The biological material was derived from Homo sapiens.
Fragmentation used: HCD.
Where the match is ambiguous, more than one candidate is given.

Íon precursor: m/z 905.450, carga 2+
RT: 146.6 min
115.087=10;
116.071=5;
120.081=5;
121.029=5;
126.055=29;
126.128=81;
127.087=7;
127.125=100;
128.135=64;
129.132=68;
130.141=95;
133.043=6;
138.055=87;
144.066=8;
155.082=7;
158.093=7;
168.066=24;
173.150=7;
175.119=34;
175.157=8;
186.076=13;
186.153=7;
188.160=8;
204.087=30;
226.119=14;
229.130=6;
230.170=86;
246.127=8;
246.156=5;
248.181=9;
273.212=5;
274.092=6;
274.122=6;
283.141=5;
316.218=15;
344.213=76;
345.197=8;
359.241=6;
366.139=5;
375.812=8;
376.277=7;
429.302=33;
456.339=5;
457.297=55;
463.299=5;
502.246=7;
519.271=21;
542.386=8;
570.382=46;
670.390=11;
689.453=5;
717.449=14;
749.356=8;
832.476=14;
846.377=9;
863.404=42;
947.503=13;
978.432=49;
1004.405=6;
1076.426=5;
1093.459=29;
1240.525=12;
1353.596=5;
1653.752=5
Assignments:
- imm F, 120.081
- imm C(cam), 133.043
- y1-NH3, 158.093
- y1, 175.119
- y2-NH3, 229.130
- y2, 246.156
- y3, 359.241
- y4-NH3, 502.246
- y4, 519.271
- y6, 749.356
- y7-NH3, 846.377
- y7, 863.404
- y8, 978.432
- y9-NH3, 1076.426
- y9, 1093.459
- y10, 1240.525
Peptide: TKNLLFN[+0.9840]DNTEC[+57.0215]LAR
Probability correct: 0.90
Modified residues: deamidation on N7 and carbamidomethylation on C12
Molecular formula: C76H124N22O27S
Intensity explained: 18%
Bonds covered: 9 of 14
Taxon: Homo sapiens
Order not fixed by the main ion series: T1-L5, T10-E11